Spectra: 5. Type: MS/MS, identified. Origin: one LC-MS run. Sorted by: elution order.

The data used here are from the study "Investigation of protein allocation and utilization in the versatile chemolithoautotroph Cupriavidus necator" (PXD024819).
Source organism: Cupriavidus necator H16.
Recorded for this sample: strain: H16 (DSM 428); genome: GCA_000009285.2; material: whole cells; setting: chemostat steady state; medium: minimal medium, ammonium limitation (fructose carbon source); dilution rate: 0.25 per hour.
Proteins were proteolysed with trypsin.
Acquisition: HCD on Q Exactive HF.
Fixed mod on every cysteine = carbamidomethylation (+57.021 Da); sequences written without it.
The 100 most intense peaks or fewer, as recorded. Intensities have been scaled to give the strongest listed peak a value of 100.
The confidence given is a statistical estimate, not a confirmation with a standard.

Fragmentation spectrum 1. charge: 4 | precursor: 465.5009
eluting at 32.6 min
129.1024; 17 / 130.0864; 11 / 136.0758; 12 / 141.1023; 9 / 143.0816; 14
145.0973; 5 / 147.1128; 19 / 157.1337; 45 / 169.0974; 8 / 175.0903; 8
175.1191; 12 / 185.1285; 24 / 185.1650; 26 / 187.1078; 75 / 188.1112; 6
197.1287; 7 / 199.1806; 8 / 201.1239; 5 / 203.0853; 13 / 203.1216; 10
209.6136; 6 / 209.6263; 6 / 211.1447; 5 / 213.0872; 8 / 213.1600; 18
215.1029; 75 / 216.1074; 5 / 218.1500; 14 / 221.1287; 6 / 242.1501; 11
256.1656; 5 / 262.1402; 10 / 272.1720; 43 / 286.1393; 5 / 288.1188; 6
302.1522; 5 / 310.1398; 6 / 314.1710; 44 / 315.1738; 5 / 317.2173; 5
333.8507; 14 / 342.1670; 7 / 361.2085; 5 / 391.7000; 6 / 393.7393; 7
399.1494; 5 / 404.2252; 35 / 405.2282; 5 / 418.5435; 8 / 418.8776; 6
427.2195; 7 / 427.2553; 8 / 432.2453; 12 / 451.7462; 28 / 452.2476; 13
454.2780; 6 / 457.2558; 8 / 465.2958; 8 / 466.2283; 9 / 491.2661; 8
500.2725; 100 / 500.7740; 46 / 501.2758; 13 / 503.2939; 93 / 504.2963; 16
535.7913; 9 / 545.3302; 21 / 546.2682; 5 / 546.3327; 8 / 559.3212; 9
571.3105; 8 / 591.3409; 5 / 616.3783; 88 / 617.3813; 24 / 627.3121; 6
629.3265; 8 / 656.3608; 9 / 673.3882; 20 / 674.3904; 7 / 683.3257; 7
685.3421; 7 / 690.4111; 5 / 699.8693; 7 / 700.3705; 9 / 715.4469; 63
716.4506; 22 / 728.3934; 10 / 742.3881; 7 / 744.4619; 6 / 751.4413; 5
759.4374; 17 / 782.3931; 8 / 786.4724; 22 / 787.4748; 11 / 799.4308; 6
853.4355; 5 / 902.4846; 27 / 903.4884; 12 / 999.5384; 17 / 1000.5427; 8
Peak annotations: 147.1128 [y1]; 218.1500 [y2]; 317.2173 [y3]; 454.2780 [y4]; 591.3409 [y5]; 690.4111 [y6]; 902.4846 [y8]; 451.7462 [y8^2]; 999.5384 [y9]; 500.2725 [y9^2]; 333.8507 [y9^3]; 535.7913 [y10^2]; 185.1285 [b2]; 571.3105 [b6]; 129.1024 [y1-H2O]; 130.0864 [y1-NH3]; 201.1239 [y2-NH3]; 491.2661 [y9-H2O^2]; 700.3705 [b7-H2O]; 157.1337 [a2]; 286.1393 [internal-VGE]; 288.1188 [internal-GET]; 310.1398 [internal-PPD]; 546.2682 [internal-PPDVH]; 683.3257 [internal-PPDVHH]; 685.3421 [internal-PDVHHV]; 452.2476 [y8^2 M+1]; 500.7740 [y9^2 M+1]; 501.2758 [y9^2 M+2]; 903.4884 [y8 M+1]; 1000.5427 [y9 M+1]
Best hit: ALVGETFAAPPDVHHVAK (prob. 99%)
Chemical formula: C85H131N23O24
Bond coverage: 11 of 17
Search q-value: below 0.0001
Precursor neutral mass: 1857.974 Da
Another precursor seems to contribute: AALQLAVDK (2+), giving 143.0816 [b2]; 256.1656 [b3]; 262.1402 [y2]; 361.2085 [y3]; 432.2453 [y4]; 545.3302 [y5]; 673.3882 [y6]; 786.4724 [y7]

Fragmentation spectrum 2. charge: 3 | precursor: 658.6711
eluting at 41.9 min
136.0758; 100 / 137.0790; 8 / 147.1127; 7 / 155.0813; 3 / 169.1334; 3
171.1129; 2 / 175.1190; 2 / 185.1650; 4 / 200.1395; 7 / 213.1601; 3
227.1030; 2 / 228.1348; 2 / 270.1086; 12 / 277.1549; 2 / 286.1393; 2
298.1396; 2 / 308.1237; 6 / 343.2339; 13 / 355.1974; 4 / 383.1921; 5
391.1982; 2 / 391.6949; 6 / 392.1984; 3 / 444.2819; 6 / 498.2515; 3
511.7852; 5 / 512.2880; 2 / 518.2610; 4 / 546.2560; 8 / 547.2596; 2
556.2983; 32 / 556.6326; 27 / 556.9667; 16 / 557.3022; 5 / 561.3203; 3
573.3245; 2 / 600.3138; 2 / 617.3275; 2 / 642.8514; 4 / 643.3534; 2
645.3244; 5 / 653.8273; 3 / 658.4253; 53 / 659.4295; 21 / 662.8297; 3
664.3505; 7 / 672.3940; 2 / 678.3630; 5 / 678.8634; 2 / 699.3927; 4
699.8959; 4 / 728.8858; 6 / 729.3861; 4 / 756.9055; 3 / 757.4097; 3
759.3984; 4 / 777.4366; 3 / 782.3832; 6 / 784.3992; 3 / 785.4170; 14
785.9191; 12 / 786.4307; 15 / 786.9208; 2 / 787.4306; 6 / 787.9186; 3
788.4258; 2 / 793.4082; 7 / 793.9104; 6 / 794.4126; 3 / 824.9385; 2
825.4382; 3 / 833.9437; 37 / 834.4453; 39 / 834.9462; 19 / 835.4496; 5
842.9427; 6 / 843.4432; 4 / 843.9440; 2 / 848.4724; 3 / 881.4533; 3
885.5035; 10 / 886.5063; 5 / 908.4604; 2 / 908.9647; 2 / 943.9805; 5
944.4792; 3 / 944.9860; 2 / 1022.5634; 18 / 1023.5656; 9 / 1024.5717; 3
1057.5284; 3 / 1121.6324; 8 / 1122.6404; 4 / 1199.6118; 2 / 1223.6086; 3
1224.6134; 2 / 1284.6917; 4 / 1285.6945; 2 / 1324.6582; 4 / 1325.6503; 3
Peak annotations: 147.1127 [y1]; 343.2339 [y3]; 444.2819 [y4]; 573.3245 [y5]; 672.3940 [y6]; 786.4307 [y7]; 885.5035 [y8]; 1022.5634 [y9]; 511.7852 [y9^2]; 1121.6324 [y10]; 561.3203 [y10^2]; 1284.6917 [y11]; 642.8514 [y11^2]; 699.3927 [y12^2]; 756.9055 [y13^2]; 785.4170 [y14^2]; 833.9437 [y15^2]; 943.9805 [y17^2]; 308.1237 [b3]; 556.2983 [y5-NH3]; 824.9385 [y15-H2O^2]; 155.0813 [internal-PG]; 270.1086 [internal-PGD]; 277.1549 [internal-LY]; 286.1393 [internal-GDL]; 383.1921 [internal-PGDL]; 546.2560 [internal-PGDLY]; 645.3244 [internal-PGDLYV]; 136.0758 [Y immonium]; 137.0790 [Y immonium M+1]; 512.2880 [y9^2 M+1]; 547.2596 [internal-PGDLY M+1]; 557.3022 [y5-NH3 M+1]; 643.3534 [y11^2 M+1]; 699.8959 [y12^2 M+1]; 757.4097 [y13^2 M+1]; 785.9191 [y14^2 M+1]; 787.4306 [y7 M+1]; 825.4382 [y15-H2O^2 M+1]; 834.4453 [y15^2 M+1]; 834.9462 [y15^2 M+2]; 835.4496 [y15^2 M+3]; 886.5063 [y8 M+1]; 944.4792 [y17^2 M+1]; 944.9860 [y17^2 M+2]; 1023.5656 [y9 M+1]; 1024.5717 [y9 M+2]; 1122.6404 [y10 M+1]; 1285.6945 [y11 M+1]
Best hit: SGYPGDLYVHVNVETPVK (prob. 99%)
Chemical formula: C90H136N22O28
Bond coverage: 15 of 17
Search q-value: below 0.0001
Precursor neutral mass: 1972.991 Da

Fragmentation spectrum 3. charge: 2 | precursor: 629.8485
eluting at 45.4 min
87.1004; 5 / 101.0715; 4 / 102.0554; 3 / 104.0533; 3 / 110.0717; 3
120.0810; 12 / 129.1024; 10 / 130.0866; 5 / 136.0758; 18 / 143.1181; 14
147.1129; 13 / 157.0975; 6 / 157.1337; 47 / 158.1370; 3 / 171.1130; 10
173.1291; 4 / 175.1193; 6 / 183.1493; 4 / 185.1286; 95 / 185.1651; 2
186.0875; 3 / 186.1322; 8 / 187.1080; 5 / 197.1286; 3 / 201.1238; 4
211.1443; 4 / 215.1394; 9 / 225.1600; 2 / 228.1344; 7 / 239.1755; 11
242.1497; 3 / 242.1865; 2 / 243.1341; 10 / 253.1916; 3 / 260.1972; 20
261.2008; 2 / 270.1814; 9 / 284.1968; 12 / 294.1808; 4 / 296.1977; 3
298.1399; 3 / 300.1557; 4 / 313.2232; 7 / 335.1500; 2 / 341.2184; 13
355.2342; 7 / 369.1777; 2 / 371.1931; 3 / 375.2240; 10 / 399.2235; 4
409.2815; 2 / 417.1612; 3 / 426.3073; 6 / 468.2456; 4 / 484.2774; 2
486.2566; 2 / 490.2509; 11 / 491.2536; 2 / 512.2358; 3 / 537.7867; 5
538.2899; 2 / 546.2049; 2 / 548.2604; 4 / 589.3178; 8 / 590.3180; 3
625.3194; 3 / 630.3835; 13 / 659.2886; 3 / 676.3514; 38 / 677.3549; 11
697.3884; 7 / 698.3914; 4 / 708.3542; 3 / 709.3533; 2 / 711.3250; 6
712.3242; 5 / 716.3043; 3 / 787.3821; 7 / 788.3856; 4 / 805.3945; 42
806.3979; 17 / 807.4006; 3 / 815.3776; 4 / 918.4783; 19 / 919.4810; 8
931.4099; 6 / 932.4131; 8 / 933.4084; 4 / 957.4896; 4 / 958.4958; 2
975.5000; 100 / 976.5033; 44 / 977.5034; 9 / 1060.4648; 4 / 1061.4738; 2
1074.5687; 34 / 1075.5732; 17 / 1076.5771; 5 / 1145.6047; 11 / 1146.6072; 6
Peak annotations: 147.1129 [y1]; 260.1972 [y2]; 375.2240 [y3]; 490.2509 [y4]; 589.3178 [y5]; 676.3514 [y6]; 805.3945 [y7]; 918.4783 [y8]; 975.5000 [y9]; 1074.5687 [y10]; 537.7867 [y10^2]; 1145.6047 [y11]; 185.1286 [b2]; 284.1968 [b3]; 341.2184 [b4]; 129.1024 [y1-H2O]; 130.0866 [y1-NH3]; 242.1865 [y2-H2O]; 787.3821 [y7-H2O]; 957.4896 [y9-H2O]; 157.1337 [a2]; 313.2232 [a4]; 143.1181 [internal-AV-CO]; 157.0975 [internal-VG]; 171.1130 [internal-AV]; 187.1080 [internal-SV]; 228.1344 [internal-AVG]; 270.1814 [internal-VGL]; 399.2235 [internal-VGLE]; 417.1612 [internal-SVDD]; 102.0554 [E immonium]; 158.1370 [a2 M+1]; 186.1322 [b2 M+1]; 261.2008 [y2 M+1]; 491.2536 [y4 M+1]; 538.2899 [y10^2 M+1]; 590.3180 [y5 M+1]; 677.3549 [y6 M+1]; 788.3856 [y7-H2O M+1]; 806.3979 [y7 M+1]; 807.4006 [y7 M+2]; 919.4810 [y8 M+1]; 958.4958 [y9-H2O M+1]; 976.5033 [y9 M+1]; 977.5034 [y9 M+2]; 1075.5732 [y10 M+1]; 1076.5771 [y10 M+2]; 1146.6072 [y11 M+1]
Best hit: LAVGLESVDDLK (prob. 99%)
Chemical formula: C55H95N13O20
Bond coverage: 11 of 11
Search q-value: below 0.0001
Precursor neutral mass: 1257.682 Da
Another precursor seems to contribute: LEGDPLTVQGYYNVCR (3+), giving 175.1193 [y1]; 243.1341 [b2]; 300.1557 [b3]; 335.1500 [y2]; 512.2358 [b5]; 548.2604 [y4]; 625.3194 [b6]; 711.3250 [y5]; 931.4099 [y7]

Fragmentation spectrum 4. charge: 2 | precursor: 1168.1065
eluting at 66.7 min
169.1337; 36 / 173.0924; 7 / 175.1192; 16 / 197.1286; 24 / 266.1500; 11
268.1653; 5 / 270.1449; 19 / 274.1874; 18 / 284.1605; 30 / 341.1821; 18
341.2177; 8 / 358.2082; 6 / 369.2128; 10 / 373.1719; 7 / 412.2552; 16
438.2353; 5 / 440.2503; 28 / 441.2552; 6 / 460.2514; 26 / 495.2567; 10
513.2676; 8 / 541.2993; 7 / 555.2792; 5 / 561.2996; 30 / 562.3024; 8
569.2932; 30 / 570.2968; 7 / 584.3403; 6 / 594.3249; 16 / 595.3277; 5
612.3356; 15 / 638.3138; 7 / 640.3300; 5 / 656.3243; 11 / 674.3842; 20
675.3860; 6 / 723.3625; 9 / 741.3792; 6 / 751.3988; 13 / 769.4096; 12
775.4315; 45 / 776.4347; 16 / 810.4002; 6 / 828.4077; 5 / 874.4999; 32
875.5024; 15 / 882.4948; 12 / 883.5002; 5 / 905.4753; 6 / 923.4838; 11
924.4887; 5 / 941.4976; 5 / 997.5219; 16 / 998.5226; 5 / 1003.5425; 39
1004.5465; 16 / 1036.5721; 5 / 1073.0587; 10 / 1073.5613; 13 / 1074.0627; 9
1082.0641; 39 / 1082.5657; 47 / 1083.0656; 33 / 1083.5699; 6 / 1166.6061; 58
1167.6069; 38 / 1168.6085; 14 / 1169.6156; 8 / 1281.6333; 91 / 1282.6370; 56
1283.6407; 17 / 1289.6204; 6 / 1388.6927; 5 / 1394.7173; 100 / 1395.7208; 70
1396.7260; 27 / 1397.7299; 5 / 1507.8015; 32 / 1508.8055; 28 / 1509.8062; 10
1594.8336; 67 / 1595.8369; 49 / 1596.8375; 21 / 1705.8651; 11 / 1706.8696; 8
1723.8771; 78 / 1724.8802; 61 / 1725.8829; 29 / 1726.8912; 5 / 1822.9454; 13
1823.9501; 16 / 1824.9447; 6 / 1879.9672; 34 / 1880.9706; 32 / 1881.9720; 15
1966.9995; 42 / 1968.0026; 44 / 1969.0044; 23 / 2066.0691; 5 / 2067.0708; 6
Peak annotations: 175.1192 [y1]; 274.1874 [y2]; 460.2514 [y4]; 561.2996 [y5]; 674.3842 [y6]; 775.4315 [y7]; 874.4999 [y8]; 1003.5425 [y9]; 1281.6333 [y11]; 1394.7173 [y12]; 1507.8015 [y13]; 1594.8336 [y14]; 1723.8771 [y15]; 1822.9454 [y16]; 1879.9672 [y17]; 1966.9995 [y18]; 2066.0691 [y19]; 1082.0641 [y20^2]; 173.0924 [b2]; 270.1449 [b3]; 369.2128 [b4]; 513.2676 [b6]; 612.3356 [b7]; 741.3792 [b8]; 828.4077 [b9]; 941.4976 [b10]; 1705.8651 [y15-H2O]; 1073.0587 [y20-H2O^2]; 438.2353 [b5-H2O]; 495.2567 [b6-H2O]; 594.3249 [b7-H2O]; 723.3625 [b8-H2O]; 810.4002 [b9-H2O]; 923.4838 [b10-H2O]; 1036.5721 [b11-H2O]; 341.2177 [a4]; 584.3403 [a7]; 169.1337 [internal-PV-CO]; 197.1286 [internal-PV]; 266.1500 [internal-PVS-H2O]; 268.1653 [internal-APV]; 284.1605 [internal-PVS]; 341.1821 [internal-PVSG]; 373.1719 [internal-SGVE]; 440.2503 [internal-PVSGV]; 569.2932 [internal-PVSGVE]; 441.2552 [internal-PVSGV M+1]; 562.3024 [y5 M+1]; 570.2968 [internal-PVSGVE M+1]; 595.3277 [b7-H2O M+1]; 675.3860 [y6 M+1]; 776.4347 [y7 M+1]; 875.5024 [y8 M+1]; 924.4887 [b10-H2O M+1]; 1004.5465 [y9 M+1]; 1073.5613 [y20-H2O^2 M+1]; 1074.0627 [y20-H2O^2 M+2]; 1082.5657 [y20^2 M+1]; 1083.0656 [y20^2 M+2]; 1083.5699 [y20^2 M+3]; 1282.6370 [y11 M+1]; 1283.6407 [y11 M+2]; 1395.7208 [y12 M+1]; 1396.7260 [y12 M+2]; 1397.7299 [y12 M+3]; 1508.8055 [y13 M+1]; 1509.8062 [y13 M+2]; 1595.8369 [y14 M+1]; 1596.8375 [y14 M+2]; 1706.8696 [y15-H2O M+1]; 1724.8802 [y15 M+1]; 1725.8829 [y15 M+2]; 1726.8912 [y15 M+3]; 1823.9501 [y16 M+1]; 1824.9447 [y16 M+2]; 1880.9706 [y17 M+1]; 1881.9720 [y17 M+2]; 1968.0026 [y18 M+1]; 1969.0044 [y18 M+2]; 2067.0708 [y19 M+1]
Best hit: TAPVSGVESLLDYEVTLTGEVR (prob. 99%)
Chemical formula: C102H167N25O37
Bond coverage: 18 of 21
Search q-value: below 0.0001
Precursor neutral mass: 2334.198 Da

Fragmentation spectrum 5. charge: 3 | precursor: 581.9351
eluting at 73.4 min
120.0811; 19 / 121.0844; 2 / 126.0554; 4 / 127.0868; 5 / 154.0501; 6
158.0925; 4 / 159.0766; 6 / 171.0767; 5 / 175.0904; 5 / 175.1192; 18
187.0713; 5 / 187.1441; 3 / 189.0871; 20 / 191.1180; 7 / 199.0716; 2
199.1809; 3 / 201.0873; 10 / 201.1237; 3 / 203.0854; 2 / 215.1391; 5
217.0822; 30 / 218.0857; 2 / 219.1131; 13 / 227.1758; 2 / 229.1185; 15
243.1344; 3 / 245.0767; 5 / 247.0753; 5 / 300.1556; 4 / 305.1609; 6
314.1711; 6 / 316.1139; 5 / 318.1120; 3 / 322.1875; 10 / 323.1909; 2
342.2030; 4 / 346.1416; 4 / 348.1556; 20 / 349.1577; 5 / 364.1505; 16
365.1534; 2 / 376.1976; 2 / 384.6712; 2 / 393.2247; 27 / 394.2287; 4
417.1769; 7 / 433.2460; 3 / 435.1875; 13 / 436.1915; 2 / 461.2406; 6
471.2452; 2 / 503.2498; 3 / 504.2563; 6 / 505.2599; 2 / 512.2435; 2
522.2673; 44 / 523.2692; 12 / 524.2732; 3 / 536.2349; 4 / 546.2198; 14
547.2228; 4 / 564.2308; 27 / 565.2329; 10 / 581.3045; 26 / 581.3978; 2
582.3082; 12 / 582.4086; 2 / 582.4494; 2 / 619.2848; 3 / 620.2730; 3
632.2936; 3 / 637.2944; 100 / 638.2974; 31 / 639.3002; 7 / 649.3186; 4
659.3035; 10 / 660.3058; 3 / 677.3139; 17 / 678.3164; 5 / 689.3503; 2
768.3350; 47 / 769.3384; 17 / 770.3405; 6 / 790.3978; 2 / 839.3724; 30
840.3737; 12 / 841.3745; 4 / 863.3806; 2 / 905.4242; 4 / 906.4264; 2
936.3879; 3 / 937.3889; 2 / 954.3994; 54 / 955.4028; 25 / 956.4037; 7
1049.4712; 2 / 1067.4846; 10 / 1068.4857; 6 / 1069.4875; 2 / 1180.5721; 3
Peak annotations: 175.1192 [y1]; 322.1875 [y2]; 393.2247 [y3]; 522.2673 [y4]; 637.2944 [y5]; 768.3350 [y6]; 384.6712 [y6^2]; 839.3724 [y7]; 954.3994 [y8]; 1067.4846 [y9]; 1180.5721 [y10]; 217.0822 [b2]; 364.1505 [b3]; 435.1875 [b4]; 564.2308 [b5]; 677.3139 [b6]; 790.3978 [b7]; 905.4242 [b8]; 158.0925 [y1-NH3]; 305.1609 [y2-NH3]; 376.1976 [y3-NH3]; 504.2563 [y4-H2O]; 619.2848 [y5-H2O]; 620.2730 [y5-NH3]; 936.3879 [y8-H2O]; 1049.4712 [y9-H2O]; 199.0716 [b2-H2O]; 346.1416 [b3-H2O]; 417.1769 [b4-H2O]; 546.2198 [b5-H2O]; 659.3035 [b6-H2O]; 189.0871 [a2]; 536.2349 [a5]; 649.3186 [a6]; 159.0766 [internal-DA-CO]; 175.0904 [internal-AM-CO]; 187.0713 [internal-DA]; 191.1180 [internal-FA-CO]; 199.1809 [internal-IL-CO]; 201.0873 [internal-AE]; 201.1237 [internal-LD-CO]; 203.0854 [internal-AM]; 215.1391 [internal-EI-CO]; 219.1131 [internal-FA]; 227.1758 [internal-IL]; 229.1185 [internal-LD]; 243.1344 [internal-EI]; 245.0767 [internal-DE]; 247.0753 [internal-MD]; 300.1556 [internal-LDA]; 314.1711 [internal-AEI]; 316.1139 [internal-DEA]; 318.1120 [internal-DAM]; 342.2030 [internal-ILD]; 348.1556 [internal-EFA]; 461.2406 [internal-FAEI]; 471.2452 [internal-EILD]; 120.0811 [F immonium]; 121.0844 [F immonium M+1]; 218.0857 [b2 M+1]; 323.1909 [y2 M+1]; 349.1577 [internal-EFA M+1]; 365.1534 [b3 M+1]; 394.2287 [y3 M+1]; 436.1915 [b4 M+1]; 505.2599 [y4-H2O M+1]; 523.2692 [y4 M+1]; 524.2732 [y4 M+2]; 547.2228 [b5-H2O M+1]; 565.2329 [b5 M+1]; 638.2974 [y5 M+1]; 639.3002 [y5 M+2]; 660.3058 [b6-H2O M+1]; 678.3164 [b6 M+1]; 769.3384 [y6 M+1]; 770.3405 [y6 M+2]; 840.3737 [y7 M+1]; 841.3745 [y7 M+2]; 906.4264 [b8 M+1]; 937.3889 [y8-H2O M+1]; 955.4028 [y8 M+1]; 956.4037 [y8 M+2]; 1068.4857 [y9 M+1]; 1069.4875 [y9 M+2]
Best hit: SEFAEILDAMDEAFR (prob. 99%)
Chemical formula: C76H114N18O27S
Bond coverage: 13 of 14
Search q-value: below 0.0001
Precursor neutral mass: 1742.783 Da